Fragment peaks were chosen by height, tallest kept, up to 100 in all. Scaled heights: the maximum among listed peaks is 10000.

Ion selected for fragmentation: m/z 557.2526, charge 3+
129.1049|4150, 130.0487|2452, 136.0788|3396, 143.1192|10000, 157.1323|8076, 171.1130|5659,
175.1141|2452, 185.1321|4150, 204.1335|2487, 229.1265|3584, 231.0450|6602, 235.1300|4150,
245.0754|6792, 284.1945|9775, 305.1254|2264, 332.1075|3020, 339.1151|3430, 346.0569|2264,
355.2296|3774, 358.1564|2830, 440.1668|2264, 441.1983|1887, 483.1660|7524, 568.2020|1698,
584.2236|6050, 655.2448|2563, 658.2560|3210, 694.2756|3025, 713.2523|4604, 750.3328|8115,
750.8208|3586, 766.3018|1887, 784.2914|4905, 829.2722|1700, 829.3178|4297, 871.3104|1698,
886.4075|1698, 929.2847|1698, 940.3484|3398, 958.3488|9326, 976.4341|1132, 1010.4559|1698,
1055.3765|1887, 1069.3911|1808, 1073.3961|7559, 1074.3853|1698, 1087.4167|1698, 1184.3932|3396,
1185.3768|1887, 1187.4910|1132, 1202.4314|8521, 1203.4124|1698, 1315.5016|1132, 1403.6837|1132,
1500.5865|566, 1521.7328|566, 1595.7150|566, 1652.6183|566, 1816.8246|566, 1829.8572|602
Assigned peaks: {"y2 +GK": 204.1335, "y4 +TC(+305.07)": 713.2523, "y5 +A": 784.2914, "y6 +S": 871.3104, "y7 +S": 958.3488, "y8 +E": 1087.4167, "y9 +D": 1202.4314, "y10 +I": 1315.5016, "y10^2": 658.2560, "y12^2 +LA": 750.3328, "b2 +GI": 171.1130, "b3 +L": 284.1945, "b4 +A": 355.2296, "y7-18": 940.3484, "y8-18": 1069.3911, "y9-18": 1184.3932, "y9-17": 1185.3768, "y13-17": 1595.7150, "a2": 143.1192, "internal DES": 332.1075, "internal IDE": 358.1564}
Rank 1: GILAIDESSATC(+305.07)GK [0.90]
Mods: glutathionylation on C12
Matched intensity: 45%
Bonds covered: 10 of 13
Precursor neutral mass: 1668.736 Da
Order not fixed by the main ion series: G1-I2, T11-C12, G13-K14

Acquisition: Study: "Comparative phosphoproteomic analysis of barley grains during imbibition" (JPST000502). Sample conditions: organism: Hordeum vulgare; strain: Golden Promise; material: embryo; extract: phosphopeptide enrichment (HAMMOC, titania). The proteins had been digested by trypsin. The spectra were recorded on TripleTOF 5600.